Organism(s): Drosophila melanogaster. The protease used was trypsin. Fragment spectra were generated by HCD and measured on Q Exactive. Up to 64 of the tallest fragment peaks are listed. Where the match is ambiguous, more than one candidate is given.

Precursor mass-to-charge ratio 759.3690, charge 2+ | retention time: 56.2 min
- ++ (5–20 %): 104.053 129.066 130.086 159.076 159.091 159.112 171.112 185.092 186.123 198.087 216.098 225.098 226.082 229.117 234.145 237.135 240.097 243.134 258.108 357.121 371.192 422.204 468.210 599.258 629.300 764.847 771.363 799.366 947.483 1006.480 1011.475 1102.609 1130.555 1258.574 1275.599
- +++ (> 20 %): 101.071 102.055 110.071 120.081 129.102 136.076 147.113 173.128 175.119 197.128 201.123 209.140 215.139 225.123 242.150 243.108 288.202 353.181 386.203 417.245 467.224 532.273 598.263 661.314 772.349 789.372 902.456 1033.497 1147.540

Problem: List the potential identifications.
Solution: ELQNMLQEDELR, probability 99%

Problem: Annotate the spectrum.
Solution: 175.119 (y1) | 288.202 (y2) | 417.245 (y3) | 532.273 (y4) | 661.314 (y5) | 789.372 (y6) | 902.456 (y7) | 1033.497 (y8) | 1147.540 (y9) | 1275.599 (y10) | 243.134 (b2) | 371.192 (b3) | 771.363 (y6-H2O) | 772.349 (y6-NH3) | 1258.574 (y10-NH3) | 629.300 (y10-H2O++) | 225.123 (b2-H2O) | 353.181 (b3-H2O) | 467.224 (b4-H2O) | 468.210 (b4-NH3) | 598.263 (b5-H2O) | 102.055 (a1) | 215.139 (a2) | 240.097 (internal QE-H2O) | 242.150 (internal LQ) | 243.108 (internal QN) | 258.108 (internal QE) | 101.071 (immonium Q) | 104.053 (immonium M)